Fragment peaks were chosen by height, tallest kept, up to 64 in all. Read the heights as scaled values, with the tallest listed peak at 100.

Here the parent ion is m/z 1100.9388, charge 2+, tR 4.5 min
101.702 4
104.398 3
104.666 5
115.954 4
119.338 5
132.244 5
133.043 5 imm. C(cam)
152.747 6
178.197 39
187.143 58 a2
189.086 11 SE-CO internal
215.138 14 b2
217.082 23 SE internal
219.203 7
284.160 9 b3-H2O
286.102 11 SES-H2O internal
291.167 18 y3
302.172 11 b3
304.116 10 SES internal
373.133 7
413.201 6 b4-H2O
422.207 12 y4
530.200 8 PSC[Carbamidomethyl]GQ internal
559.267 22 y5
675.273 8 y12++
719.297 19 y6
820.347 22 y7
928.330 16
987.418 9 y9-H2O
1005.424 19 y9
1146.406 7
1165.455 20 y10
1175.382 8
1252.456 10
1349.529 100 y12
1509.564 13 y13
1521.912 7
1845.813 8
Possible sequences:
1. TISESSSC[Carbamidomethyl]PSC[Carbamidomethyl]GQTC[Carbamidomethyl]HMSGK (prob. 0.99)
Modifications: carbamidomethylation on C8, carbamidomethylation on C11 and carbamidomethylation on C15 | Elemental formula: C83H137N27O35S4 | Calculated monoisotopic mass: 2199.8653 Da | Error: -1.0 ppm | Matched intensity: 75% | Backbone bonds with an ion: 11 of 19 | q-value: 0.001 | Residues the ladder does not order: T1-I2, E4-S7, P9-S10, G12-Q13, S18-K20

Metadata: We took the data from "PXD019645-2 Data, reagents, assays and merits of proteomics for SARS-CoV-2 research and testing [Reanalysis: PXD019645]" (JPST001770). Digestion was done with trypsin. Source instrument: Orbitrap Fusion Lumos.